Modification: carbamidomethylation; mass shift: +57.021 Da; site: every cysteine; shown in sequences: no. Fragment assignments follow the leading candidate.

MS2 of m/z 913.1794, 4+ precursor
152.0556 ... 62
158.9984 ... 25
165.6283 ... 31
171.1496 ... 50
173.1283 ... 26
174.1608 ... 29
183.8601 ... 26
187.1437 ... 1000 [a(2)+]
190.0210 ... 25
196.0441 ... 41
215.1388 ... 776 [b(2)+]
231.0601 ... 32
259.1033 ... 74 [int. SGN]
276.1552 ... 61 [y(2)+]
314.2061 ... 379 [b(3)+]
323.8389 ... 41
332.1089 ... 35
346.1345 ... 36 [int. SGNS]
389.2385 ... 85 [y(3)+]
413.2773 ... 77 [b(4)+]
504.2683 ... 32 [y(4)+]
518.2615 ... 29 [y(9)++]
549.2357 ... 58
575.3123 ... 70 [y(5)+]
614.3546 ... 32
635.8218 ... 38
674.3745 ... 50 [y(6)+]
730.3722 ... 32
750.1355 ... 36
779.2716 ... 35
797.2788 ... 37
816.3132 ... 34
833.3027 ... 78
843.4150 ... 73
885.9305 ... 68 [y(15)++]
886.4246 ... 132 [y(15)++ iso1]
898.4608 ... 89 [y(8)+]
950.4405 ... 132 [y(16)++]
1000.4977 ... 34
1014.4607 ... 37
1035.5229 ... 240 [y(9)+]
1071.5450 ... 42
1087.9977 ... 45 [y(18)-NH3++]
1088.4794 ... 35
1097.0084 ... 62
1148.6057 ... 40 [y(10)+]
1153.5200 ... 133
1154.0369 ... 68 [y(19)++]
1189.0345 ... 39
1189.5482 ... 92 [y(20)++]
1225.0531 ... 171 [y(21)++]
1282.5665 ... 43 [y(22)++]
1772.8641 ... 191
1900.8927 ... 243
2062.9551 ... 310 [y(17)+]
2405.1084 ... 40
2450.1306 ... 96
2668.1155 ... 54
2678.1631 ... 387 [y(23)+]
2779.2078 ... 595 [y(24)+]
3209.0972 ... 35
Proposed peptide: TIVVSGNSLTNDAADQ(deam)YESMEQFIHSHVADIEK
Conf.: 30%
Other possibilities: TIVVSGNSLTN(deam)DAADQYESMEQFIHSHVADIEK [15%]; TIVVSGN(deam)SLTNDAADQYESMEQFIHSHVADIEK [15%]

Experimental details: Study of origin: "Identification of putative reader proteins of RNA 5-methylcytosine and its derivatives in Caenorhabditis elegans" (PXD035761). Material from Caenorhabditis elegans was analysed. Conditions of this sample: material: whole worm lysate, RNA bait pulldown; time: gravid adult; medium: NGM plates with E. coli HB101. Proteins were proteolysed with trypsin. Instrument | Q Exactive. Fragment m/z values are singly charged equivalents where a charge could be assigned, and as recorded otherwise.